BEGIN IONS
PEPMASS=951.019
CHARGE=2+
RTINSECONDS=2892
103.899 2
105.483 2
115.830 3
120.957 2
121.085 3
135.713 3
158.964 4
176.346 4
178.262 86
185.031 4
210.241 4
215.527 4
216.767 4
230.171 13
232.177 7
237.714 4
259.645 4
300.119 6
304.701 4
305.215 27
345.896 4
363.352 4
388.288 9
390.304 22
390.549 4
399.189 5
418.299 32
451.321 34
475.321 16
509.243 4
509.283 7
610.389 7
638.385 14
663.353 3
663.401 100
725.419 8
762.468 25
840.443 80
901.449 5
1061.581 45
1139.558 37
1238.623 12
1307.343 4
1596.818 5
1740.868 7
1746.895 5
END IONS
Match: [TMTpro]-IGYSDPSDVPDK[TMTpro]
Reliability: 90%
Elemental formula: C72[13C]14H135N15[15N]4O28
Calculated mass: 1900.0075 Da
Share of listed intensity explained: 69%
Bond coverage: 8 of 11
Protein: Titin (Ttn, A2ASS6)
Taxon: Mus musculus
Measured neutral mass: 1900.023 Da
Order taken from the database: P6-D8, P10-D11
Annotated peaks: y3 = 663.401, b5 = 840.443, y7 = 1061.581, b8 = 1139.558, y1 = 451.321, b1 = 418.299, whole tag = 305.215, y4 = 762.468, a1 = 390.304, b2 = 475.321, b3 = 638.385, b9 = 1238.623, b4 = 725.419, a3 = 610.389, SDP internal = 300.119, PSDV internal = 399.189

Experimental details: Material from Mus musculus was analysed. Sample conditions: material: heart. enzyme=trypsin. MS2 spectra: HCD, acquired on Orbitrap Fusion Lumos.